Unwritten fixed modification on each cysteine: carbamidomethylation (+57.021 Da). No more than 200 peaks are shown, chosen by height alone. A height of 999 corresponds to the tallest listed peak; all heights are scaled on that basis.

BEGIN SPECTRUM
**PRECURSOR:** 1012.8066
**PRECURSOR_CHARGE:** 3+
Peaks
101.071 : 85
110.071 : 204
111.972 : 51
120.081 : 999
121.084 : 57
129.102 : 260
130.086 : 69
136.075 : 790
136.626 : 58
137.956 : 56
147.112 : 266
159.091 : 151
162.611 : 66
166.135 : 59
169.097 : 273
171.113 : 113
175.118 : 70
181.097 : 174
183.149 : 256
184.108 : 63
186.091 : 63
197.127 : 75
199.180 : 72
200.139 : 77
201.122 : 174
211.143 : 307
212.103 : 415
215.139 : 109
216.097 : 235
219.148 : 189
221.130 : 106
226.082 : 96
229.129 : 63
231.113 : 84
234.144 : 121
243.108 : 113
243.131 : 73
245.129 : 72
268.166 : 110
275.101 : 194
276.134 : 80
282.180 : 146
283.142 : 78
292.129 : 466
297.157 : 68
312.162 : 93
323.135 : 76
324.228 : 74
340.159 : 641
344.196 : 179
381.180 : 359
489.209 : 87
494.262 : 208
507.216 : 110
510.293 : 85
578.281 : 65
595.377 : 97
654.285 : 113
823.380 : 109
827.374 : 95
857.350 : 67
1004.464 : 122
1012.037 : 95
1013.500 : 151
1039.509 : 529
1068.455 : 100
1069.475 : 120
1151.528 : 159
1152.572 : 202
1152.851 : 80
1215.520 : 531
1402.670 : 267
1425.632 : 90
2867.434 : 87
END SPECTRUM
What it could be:
  YQSQFPAIATFEPNQVFGSWDEIM[Oxidation]SK | 90%
PTMs: oxidation on M24; Error: -1.0 ppm; Explained intensity: 50%; Bonds covered: 11 of 25; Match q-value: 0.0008
Assignments:
101.071	Q immonium
120.081	F immonium
121.084	F immonium+i
129.102	y1-H2O
130.086	y1-NH3
136.075	Y immonium
147.112	y1
159.091	W immonium
234.144	y2
275.101	b2-NH3
282.180	int. PAI
292.129	b2
312.162	y5^2
340.159	int. PNQ
381.180	y3
489.209	b4-H2O
494.262	y4
507.216	b4
654.285	b5
827.374	y14^2
1004.464	y9-CH4SO
1068.455	y9
1151.528	y10-CH4SO
1215.520	y10
1425.632	y12-NH3

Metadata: Proteins were digested with trypsin. The instrument was Q Exactive. Peaks come from MaxQuant's processed lists, in which most multiply charged fragments are given as 1+.